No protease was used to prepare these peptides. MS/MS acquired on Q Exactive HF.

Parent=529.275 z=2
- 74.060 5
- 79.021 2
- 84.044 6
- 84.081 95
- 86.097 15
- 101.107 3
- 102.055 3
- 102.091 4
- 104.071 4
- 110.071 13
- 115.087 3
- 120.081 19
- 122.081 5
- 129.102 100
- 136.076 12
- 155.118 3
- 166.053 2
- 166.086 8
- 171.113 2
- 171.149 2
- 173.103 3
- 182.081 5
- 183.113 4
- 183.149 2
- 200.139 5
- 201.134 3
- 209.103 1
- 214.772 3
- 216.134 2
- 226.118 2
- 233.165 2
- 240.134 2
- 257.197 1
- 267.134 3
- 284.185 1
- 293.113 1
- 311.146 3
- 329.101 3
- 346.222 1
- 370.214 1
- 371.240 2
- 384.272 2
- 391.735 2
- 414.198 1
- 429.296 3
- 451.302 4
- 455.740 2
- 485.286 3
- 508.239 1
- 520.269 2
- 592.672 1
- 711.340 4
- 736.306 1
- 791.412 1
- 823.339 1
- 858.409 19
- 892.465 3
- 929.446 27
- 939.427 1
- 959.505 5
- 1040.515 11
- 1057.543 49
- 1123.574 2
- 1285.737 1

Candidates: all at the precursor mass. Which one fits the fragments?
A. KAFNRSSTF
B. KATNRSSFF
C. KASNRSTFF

Chosen: A (KAFNRSSTF). A count of matched b and y ions gives 8 for A, 5 for B and 6 for C.

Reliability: 99%
Explained peaks: 74.06 T immonium | 84.08 K-17 immonium | 101.11 a1 | 120.08 F immonium | 166.09 y1 | 183.11 b2-17 | 200.14 b2 | 267.13 y2 | 520.27 precursor-18^2 | 711.34 y6 | 791.41 b7 | 858.41 y7 | 892.47 b8 | 929.45 y8 | 1057.54 precursor